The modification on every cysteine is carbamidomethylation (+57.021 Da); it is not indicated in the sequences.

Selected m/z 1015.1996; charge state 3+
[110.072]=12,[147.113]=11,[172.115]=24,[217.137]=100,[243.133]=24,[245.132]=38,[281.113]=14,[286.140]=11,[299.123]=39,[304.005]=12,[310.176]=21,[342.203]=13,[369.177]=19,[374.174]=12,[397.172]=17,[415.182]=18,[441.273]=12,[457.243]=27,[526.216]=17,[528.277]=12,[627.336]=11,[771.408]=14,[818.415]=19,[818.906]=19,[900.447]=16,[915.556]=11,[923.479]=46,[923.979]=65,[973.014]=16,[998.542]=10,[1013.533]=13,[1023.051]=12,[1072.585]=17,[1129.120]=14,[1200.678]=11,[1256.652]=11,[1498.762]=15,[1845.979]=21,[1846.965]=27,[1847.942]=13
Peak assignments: nothing assigned
Top candidate: unknown

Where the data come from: The sample was prepared from Helicobacter cinaedi CCUG 18818 = ATCC BAA-847. The sample: strain: ATCC BAA-847. Protease: trypsin. Source instrument: Q Exactive HF.